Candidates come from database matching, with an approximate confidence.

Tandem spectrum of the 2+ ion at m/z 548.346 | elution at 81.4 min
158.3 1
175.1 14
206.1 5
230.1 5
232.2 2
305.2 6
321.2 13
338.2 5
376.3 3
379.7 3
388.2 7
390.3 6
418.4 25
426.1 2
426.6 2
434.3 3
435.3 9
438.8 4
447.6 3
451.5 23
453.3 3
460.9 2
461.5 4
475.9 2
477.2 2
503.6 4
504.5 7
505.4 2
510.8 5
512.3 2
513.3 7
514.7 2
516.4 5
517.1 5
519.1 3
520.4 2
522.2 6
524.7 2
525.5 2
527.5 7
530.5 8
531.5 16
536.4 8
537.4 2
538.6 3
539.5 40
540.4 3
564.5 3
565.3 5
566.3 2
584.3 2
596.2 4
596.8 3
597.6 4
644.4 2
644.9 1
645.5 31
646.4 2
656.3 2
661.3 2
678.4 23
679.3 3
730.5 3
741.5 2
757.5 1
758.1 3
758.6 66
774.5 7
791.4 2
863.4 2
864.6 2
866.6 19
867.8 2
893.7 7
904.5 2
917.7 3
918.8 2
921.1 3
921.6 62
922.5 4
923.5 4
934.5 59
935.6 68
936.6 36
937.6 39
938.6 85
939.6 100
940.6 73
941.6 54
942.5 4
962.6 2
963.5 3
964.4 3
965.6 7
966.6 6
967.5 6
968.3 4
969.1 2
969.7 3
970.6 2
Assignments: y1+ +R = 175.1, y5+ = 565.3, y6+ +L = 678.4, b1+ +[+304.2071]-L = 418.4, b2+ +L = 531.5, b5+ +VGS = 774.5, b6+ +F = 921.6, y2-NH3+ = 305.2, b2-H2O+ = 513.3, a1+ = 390.3, precursor-H2O++ = 539.5, y5+ isotope = 566.3, y6+ isotope = 679.3, b6+ isotope = 922.5
Shortlist:
1. [+304.2071]-LLVGSFR	55%
Measured neutral mass: 1094.677 Da

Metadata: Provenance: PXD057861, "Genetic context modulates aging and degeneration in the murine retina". Sampled organism(s): Mus musculus. Sample details: material: retina; mixed conditions: nine mouse strains at 4, 12 and 18 months, both sexes, plus pooled carrier channel. Digestion: trypsin. Instrument: Orbitrap Eclipse; fragmentation: CID. Low-resolution MS/MS; allow 0.5 m/z on fragment masses.